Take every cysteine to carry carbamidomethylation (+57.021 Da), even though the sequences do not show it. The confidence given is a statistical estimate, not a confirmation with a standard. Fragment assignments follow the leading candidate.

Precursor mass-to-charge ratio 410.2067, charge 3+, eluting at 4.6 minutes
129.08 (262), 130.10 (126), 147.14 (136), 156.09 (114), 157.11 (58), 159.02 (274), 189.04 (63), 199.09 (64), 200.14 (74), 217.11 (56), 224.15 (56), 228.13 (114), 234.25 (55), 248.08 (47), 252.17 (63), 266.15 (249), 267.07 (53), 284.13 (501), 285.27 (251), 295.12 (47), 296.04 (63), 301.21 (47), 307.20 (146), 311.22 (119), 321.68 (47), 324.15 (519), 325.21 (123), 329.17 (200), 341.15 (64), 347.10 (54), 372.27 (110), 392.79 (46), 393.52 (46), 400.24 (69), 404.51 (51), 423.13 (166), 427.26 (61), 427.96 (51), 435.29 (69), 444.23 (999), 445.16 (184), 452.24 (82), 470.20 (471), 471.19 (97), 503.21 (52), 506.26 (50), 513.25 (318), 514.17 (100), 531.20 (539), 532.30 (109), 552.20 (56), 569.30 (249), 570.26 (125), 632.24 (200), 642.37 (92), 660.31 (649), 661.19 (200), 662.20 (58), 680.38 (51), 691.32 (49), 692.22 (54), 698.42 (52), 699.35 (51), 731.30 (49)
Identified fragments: y1 +K (147.14), y2 +H (284.13), y3 +W (470.20), y4 +V (569.30), y5 +E (698.42), b2 +RA (228.13), b3 +T (329.17), b4 +D (444.23), b5 +S (531.20), b6 +E (660.31), y3-H2O (452.24), y5-H2O (680.38), b3-H2O (311.22), b5-H2O (513.25), a2 (200.14), a3 (301.21), a1 or y1-H2O (129.08), b5²⁺ or y2-H2O (266.15), W immonium (159.02), b4 isotope (445.16), y3 isotope (471.19), b5-H2O isotope (514.17), b5 isotope (532.30), y4 isotope (570.26), b6 isotope (661.19)
Ranking:
#1 RATDSEVWHK (confidence 0.99)
Mods: none | Chemical formula: C53H81N17O17 | Calculated monoisotopic mass: 1227.5996 Da | Explained intensity: 64% | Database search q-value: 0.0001 | From protein: Titin (TTN, Q8WZ42) | Residues: 14750-14759 | Protein's organism: Homo sapiens | Order not fixed by the main ion series: R1-A2

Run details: The sample comes from Homo sapiens. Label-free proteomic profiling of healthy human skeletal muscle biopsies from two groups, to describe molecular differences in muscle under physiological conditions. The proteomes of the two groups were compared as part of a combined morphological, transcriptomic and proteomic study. Sample details: material: skeletal muscle biopsy; clinical group: healthy (no neuromuscular disorder); extract: whole tissue protein lysate, tryptic digest. Digestion protease: trypsin. Instrument used: Orbitrap Fusion Lumos. Fragmentation used: HCD. The fragment scans are low resolution (about ±0.5 m/z).